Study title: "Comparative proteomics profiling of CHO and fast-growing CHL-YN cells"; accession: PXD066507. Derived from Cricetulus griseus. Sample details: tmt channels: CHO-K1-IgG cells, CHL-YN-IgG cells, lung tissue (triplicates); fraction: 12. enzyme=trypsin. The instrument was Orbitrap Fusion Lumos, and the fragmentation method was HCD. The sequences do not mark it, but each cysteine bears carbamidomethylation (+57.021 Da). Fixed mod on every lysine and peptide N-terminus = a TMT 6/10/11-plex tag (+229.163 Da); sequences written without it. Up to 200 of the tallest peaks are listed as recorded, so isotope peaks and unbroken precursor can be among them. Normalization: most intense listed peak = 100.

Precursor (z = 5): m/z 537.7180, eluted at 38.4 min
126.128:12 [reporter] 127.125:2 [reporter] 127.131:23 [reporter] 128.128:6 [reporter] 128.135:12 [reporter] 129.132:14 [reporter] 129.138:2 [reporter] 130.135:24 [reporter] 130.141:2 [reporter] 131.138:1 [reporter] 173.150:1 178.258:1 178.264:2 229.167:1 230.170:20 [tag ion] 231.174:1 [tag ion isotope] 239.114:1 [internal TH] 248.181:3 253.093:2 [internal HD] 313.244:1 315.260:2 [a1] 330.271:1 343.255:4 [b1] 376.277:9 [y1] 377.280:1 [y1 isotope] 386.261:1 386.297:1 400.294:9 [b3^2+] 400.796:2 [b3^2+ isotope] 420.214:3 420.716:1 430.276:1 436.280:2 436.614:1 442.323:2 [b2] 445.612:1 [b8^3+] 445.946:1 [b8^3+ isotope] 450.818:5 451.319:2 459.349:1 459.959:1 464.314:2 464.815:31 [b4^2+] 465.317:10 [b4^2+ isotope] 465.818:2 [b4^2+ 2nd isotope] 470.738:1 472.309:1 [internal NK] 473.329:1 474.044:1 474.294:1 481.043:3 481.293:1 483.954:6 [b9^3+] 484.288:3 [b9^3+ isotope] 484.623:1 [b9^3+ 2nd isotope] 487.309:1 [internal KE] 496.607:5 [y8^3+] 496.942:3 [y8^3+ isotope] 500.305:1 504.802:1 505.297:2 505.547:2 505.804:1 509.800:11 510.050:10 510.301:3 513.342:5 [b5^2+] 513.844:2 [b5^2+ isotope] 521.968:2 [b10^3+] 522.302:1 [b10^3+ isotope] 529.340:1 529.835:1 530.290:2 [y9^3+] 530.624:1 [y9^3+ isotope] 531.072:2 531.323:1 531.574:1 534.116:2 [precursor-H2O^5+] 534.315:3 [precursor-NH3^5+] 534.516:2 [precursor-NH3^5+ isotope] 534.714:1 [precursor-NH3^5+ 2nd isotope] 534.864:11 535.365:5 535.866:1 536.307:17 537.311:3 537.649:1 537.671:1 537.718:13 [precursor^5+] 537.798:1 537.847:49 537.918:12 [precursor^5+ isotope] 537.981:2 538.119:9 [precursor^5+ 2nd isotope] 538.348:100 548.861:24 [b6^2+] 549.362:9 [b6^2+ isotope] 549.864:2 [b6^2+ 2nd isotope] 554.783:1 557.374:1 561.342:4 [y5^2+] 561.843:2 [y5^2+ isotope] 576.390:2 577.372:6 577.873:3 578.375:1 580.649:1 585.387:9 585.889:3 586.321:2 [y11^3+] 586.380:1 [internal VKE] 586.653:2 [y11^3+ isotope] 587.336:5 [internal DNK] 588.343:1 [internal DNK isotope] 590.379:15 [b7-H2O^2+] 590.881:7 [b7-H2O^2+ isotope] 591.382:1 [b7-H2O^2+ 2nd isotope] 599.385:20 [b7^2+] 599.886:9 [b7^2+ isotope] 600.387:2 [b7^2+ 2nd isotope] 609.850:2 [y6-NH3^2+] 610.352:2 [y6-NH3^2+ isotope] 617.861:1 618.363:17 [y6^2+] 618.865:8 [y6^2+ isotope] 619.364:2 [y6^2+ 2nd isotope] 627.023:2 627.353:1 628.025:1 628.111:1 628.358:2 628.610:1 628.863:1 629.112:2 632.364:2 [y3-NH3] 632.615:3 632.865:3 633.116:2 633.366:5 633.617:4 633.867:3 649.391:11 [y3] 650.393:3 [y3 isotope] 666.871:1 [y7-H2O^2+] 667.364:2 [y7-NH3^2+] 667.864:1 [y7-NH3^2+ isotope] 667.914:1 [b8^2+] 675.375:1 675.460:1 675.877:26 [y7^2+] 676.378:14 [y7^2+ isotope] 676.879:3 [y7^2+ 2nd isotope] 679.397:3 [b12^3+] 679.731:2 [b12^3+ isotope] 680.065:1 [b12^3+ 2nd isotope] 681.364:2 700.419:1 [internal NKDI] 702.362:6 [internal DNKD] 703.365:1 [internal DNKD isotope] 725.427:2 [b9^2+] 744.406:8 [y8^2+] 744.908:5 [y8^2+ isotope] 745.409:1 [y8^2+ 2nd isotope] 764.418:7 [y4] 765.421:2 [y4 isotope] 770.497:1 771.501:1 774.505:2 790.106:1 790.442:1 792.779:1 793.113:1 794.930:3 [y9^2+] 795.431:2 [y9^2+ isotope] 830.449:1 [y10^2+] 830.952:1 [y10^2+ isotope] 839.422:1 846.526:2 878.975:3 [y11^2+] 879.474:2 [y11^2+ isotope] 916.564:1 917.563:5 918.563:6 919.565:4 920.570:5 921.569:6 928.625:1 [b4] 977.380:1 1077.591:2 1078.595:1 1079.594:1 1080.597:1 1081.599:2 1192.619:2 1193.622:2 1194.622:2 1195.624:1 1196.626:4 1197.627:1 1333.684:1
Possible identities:
1. IVKEPATHDNKDICK, 0.99
Molecular formula: C107[13C]16H206N26[15N]4O33S
Theoretical neutral mass: 2683.5502 Da
Error: +1.3 ppm
Matched intensity: 57%
Bond coverage: 13 of 14
Observed mass: 2683.554 Da